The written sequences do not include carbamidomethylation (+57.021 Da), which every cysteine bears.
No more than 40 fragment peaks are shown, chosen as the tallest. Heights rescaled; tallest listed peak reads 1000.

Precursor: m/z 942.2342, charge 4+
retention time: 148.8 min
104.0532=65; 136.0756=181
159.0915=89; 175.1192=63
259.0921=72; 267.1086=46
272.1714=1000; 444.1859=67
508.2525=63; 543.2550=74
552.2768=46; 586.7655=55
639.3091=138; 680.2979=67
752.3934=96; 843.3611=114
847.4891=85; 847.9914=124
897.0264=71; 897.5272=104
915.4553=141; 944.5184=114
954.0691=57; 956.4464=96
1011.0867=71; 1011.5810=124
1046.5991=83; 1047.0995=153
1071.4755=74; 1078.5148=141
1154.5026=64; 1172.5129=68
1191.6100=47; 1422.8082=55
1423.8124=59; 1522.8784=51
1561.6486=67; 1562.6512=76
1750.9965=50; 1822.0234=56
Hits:
* [+27.9949]-HTIQGDYIDTMEEIADLVGVRPNILPLVFTDPR - long shot, 20%
* HT[+27.9949]IQGDYIDTMEEIADLVGVRPNILPLVFTDPR - long shot, 20%
These differ only in where the modification sits.
Peak assignments for the leading candidate:
104.0532=65 (imm(M)); 136.0756=181 (imm(Y))
159.0915=89 (?); 175.1192=63 (y1)
259.0921=72 (int(EE)); 267.1086=46 (b2)
272.1714=1000 (y2); 444.1859=67 (?)
508.2525=63 (b4); 543.2550=74 (?)
552.2768=46 (?); 586.7655=55 (b10++)
639.3091=138 (?); 680.2979=67 (b6)
752.3934=96 (?); 843.3611=114 (b7)
847.4891=85 (y15++); 847.9914=124 (y15++ 13C)
897.0264=71 (y16++); 897.5272=104 (y16++ 13C)
915.4553=141 (?); 944.5184=114 (y8)
954.0691=57 (?); 956.4464=96 (b8)
1011.0867=71 (y18++); 1011.5810=124 (y18++ 13C)
1046.5991=83 (y19++); 1047.0995=153 (y19++ 13C)
1071.4755=74 (b9); 1078.5148=141 (?)
1154.5026=64 (b10-H2O); 1172.5129=68 (b10)
1191.6100=47 (?); 1422.8082=55 (?)
1423.8124=59 (?); 1522.8784=51 (?)
1561.6486=67 (b13); 1562.6512=76 (b13 13C)
1750.9965=50 (?); 1822.0234=56 (?)

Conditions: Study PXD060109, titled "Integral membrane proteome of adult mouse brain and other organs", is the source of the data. The origin of the sample is Mus musculus. Protease: trypsin.